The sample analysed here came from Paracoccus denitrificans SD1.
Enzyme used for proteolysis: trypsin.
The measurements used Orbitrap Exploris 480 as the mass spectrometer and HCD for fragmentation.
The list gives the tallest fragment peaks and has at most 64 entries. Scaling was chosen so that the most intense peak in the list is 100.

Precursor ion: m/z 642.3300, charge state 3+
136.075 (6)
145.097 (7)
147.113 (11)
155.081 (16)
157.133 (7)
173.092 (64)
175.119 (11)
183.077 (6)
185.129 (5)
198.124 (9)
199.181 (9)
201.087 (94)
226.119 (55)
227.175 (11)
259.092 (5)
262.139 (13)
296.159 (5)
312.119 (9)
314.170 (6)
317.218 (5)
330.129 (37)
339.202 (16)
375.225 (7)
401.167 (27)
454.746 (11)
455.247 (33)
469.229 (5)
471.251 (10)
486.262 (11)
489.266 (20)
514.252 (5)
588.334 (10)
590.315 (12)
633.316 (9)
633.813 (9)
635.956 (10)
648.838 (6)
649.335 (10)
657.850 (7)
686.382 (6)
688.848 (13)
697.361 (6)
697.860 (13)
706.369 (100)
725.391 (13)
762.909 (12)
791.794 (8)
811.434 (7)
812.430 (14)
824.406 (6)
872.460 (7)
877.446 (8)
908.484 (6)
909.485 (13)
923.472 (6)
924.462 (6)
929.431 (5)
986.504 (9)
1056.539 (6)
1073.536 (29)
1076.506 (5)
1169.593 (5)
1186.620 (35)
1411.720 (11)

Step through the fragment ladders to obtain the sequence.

The neutral mass calculated from the precursor m/z 642.3300 and charge 3+ is 1923.968 Da.

y series read C-terminus first; origin at water plus a proton (19.018):
y1 147.113: +128.095 = K
y2 262.139: +115.026 = D
y3 375.225: +113.086 = L/I
y4 489.266: +114.041 = N
y5 588.334: +99.068 = V
y6 725.391: +137.057 = H
y7 872.460: +147.069 = F
y8 986.504: +114.044 = N
y9 1073.536: +87.032 = S
y10 1186.620: +113.084 = L/I
y12 1411.720: +225.100 = perhaps P + Q (order unknown)
Last y ion to whole peptide (MH+): 513.26 = a gap of unknown composition

Reading from the N-terminal end, the b series starts at a proton (1.007):
b2 201.087: +200.080 = perhaps A + E, or C + P (order unknown)
b3 330.129: +129.042 = E
b4 401.167: +71.038 = A
b5 514.252: +113.085 = L/I

These singly charged ions give only part of the sequence: {200.080}EAL{225.100}LSNFHVNLDK. L stands for leucine or isoleucine, which have the same mass.

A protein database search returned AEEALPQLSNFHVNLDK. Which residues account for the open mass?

AE accounts for the 200.080 gap (calc. 200.080).
PQ accounts for the 225.100 gap (calc. 225.111).
Whole peptide: calculated 1923.969 Da, measured 1923.968.

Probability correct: 99%
Peak labels:
mz,ion
706.369,y12++
201.087,b2
173.092,a2
226.119,int. PQ
330.129,b3
1186.620,y10
1073.536,y9
401.167,b4
489.266,y4
339.202,int. LPQ
725.391,y6
697.860,y12-NH3++
262.139,y2
762.909,y13++
147.113,y1
1411.720,y12
649.335,y11-NH3++
471.251,y4-H2O
588.334,y5
312.119,b3-H2O
986.504,y8
198.124,int. PQ-CO
872.460,y7
157.133,int. AL-CO
375.225,y3
648.838,y11-H2O++
697.361,y12-H2O++
314.170,int. EAL
183.077,b2-H2O
259.092,int. EE
296.159,int. EAL-H2O
185.129,int. AL
514.252,b5
1169.593,y10-NH3